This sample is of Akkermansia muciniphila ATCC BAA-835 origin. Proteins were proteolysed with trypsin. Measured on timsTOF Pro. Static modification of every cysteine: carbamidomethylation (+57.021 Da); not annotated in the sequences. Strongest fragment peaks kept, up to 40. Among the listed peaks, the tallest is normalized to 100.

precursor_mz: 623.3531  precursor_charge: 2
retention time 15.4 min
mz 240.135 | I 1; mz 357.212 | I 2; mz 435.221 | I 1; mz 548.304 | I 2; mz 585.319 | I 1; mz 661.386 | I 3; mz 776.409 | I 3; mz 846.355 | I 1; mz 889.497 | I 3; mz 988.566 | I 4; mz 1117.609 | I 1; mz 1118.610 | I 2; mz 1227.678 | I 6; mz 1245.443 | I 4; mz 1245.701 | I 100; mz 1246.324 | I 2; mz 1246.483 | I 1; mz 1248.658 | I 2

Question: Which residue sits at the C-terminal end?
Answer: Lysine, i.e. K.

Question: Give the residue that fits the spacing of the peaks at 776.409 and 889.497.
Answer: Spacing 113.088 -> leucine or isoleucine (L/I), residue mass 113.084.

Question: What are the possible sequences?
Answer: KEVLDLIGGSSK
Estimated confidence: high, 99%

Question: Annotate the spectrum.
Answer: 240.135 = b2-H2O, 357.212 = b3, 435.221 = y5, 548.304 = y6, 585.319 = b5, 661.386 = y7, 776.409 = y8, 889.497 = y9, 988.566 = y10, 1117.609 = y11, 1245.701 = p